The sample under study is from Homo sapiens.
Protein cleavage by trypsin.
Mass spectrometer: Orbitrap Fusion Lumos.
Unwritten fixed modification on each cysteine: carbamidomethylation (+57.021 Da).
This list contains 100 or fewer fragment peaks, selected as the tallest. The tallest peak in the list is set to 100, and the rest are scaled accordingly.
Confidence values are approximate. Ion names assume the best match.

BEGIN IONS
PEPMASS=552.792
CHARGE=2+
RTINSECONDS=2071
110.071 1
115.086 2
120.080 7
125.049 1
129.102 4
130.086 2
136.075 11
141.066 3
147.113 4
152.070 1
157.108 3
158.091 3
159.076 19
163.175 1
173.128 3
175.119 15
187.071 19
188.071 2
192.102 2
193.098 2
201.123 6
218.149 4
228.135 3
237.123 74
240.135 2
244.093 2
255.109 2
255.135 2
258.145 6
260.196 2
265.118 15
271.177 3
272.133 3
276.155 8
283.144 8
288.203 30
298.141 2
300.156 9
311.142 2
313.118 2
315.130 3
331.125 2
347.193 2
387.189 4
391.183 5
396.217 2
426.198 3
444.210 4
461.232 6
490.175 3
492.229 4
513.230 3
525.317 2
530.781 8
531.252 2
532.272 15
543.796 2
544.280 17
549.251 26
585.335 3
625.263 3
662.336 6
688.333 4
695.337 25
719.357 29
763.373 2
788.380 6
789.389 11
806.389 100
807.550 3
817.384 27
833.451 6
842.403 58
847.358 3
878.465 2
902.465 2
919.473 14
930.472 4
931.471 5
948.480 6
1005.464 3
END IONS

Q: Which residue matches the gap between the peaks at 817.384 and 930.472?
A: The gap comes to 113.088. The residue that fits is leucine or isoleucine (L/I), residue mass 113.084.

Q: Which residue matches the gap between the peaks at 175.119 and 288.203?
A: The two peaks differ by 113.084; this matches leucine or isoleucine (L/I), residue mass 113.084.

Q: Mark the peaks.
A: 175.119 -> y1, 288.203 -> y2, 585.335 -> y5, 833.451 -> y7, 948.480 -> y8, 272.133 -> b2, 817.384 -> b7, 930.472 -> b8, 157.108 -> y1-18, 158.091 -> y1-17, 271.177 -> y2-17, 255.109 -> b2-17, 789.389 -> a7, 544.280 -> prec-17(2+), 120.080 -> imm(F)

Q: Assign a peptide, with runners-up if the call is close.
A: RDFTPAELR
Confidence in the match: confident